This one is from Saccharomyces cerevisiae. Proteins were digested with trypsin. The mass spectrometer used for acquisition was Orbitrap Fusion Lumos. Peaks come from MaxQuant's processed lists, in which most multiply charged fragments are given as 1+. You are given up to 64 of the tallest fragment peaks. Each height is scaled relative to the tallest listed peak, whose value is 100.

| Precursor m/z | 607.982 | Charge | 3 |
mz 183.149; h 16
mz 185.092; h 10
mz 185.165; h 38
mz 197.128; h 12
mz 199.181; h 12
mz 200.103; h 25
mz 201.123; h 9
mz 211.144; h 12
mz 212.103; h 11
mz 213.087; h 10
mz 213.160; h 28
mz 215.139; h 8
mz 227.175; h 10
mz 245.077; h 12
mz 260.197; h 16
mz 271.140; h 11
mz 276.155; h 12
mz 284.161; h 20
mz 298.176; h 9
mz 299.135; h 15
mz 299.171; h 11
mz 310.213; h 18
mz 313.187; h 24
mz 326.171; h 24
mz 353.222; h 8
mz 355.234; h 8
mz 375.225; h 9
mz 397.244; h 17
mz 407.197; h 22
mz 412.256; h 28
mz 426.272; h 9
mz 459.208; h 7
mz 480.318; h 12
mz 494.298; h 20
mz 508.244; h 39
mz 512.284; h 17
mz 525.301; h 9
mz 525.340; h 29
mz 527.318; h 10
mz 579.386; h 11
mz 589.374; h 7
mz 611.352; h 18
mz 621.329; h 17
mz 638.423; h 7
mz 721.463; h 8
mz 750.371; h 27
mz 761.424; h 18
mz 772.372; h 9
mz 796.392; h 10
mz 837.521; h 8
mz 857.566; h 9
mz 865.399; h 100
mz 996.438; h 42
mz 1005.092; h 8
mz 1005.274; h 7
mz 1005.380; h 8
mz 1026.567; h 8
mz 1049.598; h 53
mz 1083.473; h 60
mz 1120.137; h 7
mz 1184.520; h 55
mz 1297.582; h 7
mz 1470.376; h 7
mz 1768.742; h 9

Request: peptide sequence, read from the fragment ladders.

The precursor has m/z 607.982 and charge 3+, which gives a neutral mass of 1820.924 Da.

y series | from C-terminus | start H2O + H+ (19.018):
y2 276.155: +257.137 = possibly E + K, or R + T (order not shown)
y3 407.197: +131.042 = M
y4 508.244: +101.047 = T
y5 621.329: +113.085 = L/I
y6 750.371: +129.042 = E
y7 865.399: +115.028 = D
y8 996.438: +131.039 = M
y9 1083.473: +87.035 = S
y10 1184.520: +101.047 = T
Intact peptide (MH+) less the final y ion: 637.41 = a stretch that the mass alone does not identify

b ladder as read from the N-terminus, with a proton (1.007) as the base:
b2 213.160: +212.153 = possibly L/I + V (order not shown)
b4 412.256: +199.096 = possibly A + Q (order not shown)
b5 525.340: +113.084 = L/I
b6 638.423: +113.083 = L/I

Result: [gap 212.153][gap 199.096]LLTSMDELTM[gap 257.137], incomplete where a mass is shown. L is written for L/I.

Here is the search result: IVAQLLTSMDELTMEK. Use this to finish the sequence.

IV weighs 212.152, for the gap of 212.153.
AQ weighs 199.096, for the gap of 199.096.
EK weighs 257.138, for the gap of 257.137.
Total: 1820.926 Da calculated, 1820.924 Da from the precursor.

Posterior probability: 0.99
Fragment matches:
276.155: y(2)
407.197: y(3)
508.244: y(4)
621.329: y(5)
750.371: y(6)
865.399: y(7)
996.438: y(8)
1083.473: y(9)
1184.520: y(10)
213.160: b(2)
412.256: b(4)
525.340: b(5)
638.423: b(6)
796.392: y(14)-H2O++
721.463: b(7)-H2O
185.165: a(2)
197.128: internal LT-H2O
199.181: internal LL-CO
200.103: internal AQ
215.139: internal LT
227.175: internal LL
245.077: internal DE
299.171: internal VAQ
313.187: internal AQL
355.234: internal QLL
426.272: internal AQLL
459.208: internal DELT